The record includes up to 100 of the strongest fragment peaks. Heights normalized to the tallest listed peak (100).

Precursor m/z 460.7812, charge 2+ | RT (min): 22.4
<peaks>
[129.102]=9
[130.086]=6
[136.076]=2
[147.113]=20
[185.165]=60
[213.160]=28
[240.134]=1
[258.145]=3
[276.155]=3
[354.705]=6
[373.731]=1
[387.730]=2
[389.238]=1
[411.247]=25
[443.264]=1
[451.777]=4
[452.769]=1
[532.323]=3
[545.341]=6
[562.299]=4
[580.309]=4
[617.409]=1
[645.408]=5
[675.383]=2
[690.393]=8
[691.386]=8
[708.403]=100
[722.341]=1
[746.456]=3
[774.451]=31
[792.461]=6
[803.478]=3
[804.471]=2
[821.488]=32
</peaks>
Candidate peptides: {"VLYRIEK": "99%"}
Molecular formula: C43H73N11O11
Precursor mass error: -1.4 ppm
Neutral mass: 919.548 Da
Residues the ladder does not order: none
Annotation:
y1-H2O 129.102
y1-NH3 130.086
Y immonium 136.076
y1 147.113
a2 185.165
b2 213.160
y2-H2O 258.145
y2 276.155
y5²⁺ 354.705
b6²⁺ 387.730
y3 389.238
y6²⁺ 411.247
parent-H2O²⁺ 451.777
b4 532.323
y4 545.341
internal YRIE 562.299
a5 617.409
b5 645.408
y5-H2O 690.393
y5 708.403
a6 746.456
b6 774.451
y6-H2O 803.478
y6 821.488

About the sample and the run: Fragmentation: HCD. Material: synthetic peptides.